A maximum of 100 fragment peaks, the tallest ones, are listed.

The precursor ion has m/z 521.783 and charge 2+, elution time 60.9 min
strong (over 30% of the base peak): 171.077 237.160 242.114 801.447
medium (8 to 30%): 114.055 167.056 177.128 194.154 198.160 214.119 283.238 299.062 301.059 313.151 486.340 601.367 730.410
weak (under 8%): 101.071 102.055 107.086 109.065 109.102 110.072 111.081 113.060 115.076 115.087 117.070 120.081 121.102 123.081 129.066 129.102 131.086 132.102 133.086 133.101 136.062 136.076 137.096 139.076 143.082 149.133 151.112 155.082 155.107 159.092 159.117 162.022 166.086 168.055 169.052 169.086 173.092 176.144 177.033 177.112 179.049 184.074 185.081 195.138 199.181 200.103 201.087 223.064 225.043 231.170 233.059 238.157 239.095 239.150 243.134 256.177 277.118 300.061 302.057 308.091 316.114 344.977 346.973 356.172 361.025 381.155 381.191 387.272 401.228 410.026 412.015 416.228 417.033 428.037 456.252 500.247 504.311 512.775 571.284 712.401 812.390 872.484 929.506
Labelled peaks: 132.10 is y1 +L, 231.17 is y2 +V, 387.27 is y3 +R, 486.34 is y4 +V, 601.37 is y5 +D, 730.41 is y6 +E, 801.45 is y7 +A, 401.23 is y7 2+, 872.48 is y8 +A, 929.51 is y9 +G, 114.06 is b1 +(+42.01)-A, 171.08 is b2 +G, 242.11 is b3 +A, 313.15 is b4 +A, 812.39 is b8, 712.40 is y6-H2O, 456.25 is y9-H2O 2+, 143.08 is a2, 214.12 is a3, 512.78 is precursor-H2O 2+, 200.10 is internal GAA, 316.11 is internal AED, 500.25 is internal EDVR, 102.06 is Imm-E
Sequence: (+42.01)-AGAAEDVRVL - secure
PTMs: acetylation on the N-terminus
Theoretical neutral mass: 1041.5455 Da
Matched intensity: 41%
Bonds covered: 9 of 9
Source protein: Pre-rRNA-processing protein TSR2 homolog (Tsr2, Q8C8T8)
Position in protein: 2-11
Neutral mass: 1041.551 Da

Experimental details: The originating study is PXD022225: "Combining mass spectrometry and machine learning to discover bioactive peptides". The sample under study is from Mus musculus. Heat-stabilized tissue extracted with 0.5% acetic acid or 6 M urea, 10 kDa MWCO filtration, C8 StageTips, no reduction/alkylation; nano-LC C18 160 min gradient on Q Exactive/QE HF, top6 HCD DDA. Sample conditions: material: brain; strain: C57BL/KS; genotype: Lepr db/+; health: lean control; time: age 15 weeks. There was no protease digestion in this experiment. Method used for fragmentation: HCD.